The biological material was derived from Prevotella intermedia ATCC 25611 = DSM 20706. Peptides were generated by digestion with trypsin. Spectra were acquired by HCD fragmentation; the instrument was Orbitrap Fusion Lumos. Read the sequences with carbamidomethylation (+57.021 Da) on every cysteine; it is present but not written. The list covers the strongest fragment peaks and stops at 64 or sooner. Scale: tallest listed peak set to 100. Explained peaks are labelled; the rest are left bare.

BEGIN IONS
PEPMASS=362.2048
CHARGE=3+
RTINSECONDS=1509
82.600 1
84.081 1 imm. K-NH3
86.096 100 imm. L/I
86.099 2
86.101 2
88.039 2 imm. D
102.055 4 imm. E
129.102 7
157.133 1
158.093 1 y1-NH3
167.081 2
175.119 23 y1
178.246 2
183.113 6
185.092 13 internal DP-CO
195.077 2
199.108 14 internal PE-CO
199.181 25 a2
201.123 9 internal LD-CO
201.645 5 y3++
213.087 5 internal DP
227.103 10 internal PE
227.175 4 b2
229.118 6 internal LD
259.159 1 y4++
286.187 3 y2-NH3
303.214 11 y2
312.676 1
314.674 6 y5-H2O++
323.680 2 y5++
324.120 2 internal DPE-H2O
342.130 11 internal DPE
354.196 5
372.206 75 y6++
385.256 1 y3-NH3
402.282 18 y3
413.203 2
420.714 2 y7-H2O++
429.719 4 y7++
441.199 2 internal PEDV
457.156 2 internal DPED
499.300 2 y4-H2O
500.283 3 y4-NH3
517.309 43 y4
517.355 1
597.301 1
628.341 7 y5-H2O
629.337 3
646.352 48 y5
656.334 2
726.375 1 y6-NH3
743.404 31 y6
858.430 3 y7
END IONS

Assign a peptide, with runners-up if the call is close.
LLDPEDVKR - 0.99

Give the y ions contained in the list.
y1, y2, y3, y4, y5, y6 and y7.